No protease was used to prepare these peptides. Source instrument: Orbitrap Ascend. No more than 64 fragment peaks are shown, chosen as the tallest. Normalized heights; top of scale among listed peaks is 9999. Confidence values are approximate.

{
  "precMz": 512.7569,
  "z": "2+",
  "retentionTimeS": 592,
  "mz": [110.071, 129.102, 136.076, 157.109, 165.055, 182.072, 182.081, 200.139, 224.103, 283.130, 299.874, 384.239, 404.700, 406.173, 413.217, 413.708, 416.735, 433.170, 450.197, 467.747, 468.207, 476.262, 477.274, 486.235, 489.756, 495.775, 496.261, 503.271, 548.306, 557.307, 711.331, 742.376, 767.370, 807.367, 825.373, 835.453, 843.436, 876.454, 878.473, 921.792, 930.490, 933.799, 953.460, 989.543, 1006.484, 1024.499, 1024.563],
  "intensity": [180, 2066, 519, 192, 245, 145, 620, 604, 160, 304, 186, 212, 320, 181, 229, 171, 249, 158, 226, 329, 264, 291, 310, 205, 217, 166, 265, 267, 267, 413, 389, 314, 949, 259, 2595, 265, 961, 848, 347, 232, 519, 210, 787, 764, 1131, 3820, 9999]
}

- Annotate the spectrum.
  immonium Y 136.076
y1 182.081
b2 200.139
y2 283.130
b8-H2O(2+) 413.217
b8-NH3(2+) 413.708
y4-H2O 450.197
y4 468.207
b5 557.307
y6 711.331
b7 742.376
y7-H2O 807.367
y7 825.373
b8 843.436
y8 953.460
p 1024.499

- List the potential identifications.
  AKNKDQGTY
Est. probability: 99%
Runners-up: -

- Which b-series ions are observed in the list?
  b2, b5, b7 and b8.

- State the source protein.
  Myosin light polypeptide 6 (MYL6, P60660), residues 78 to 86.

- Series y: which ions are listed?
  y1, y2, y4, y6, y7 and y8.

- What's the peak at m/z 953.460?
  m/z 953.460 = y8; the last 8 residues (KNKDQGTY), charge 1+.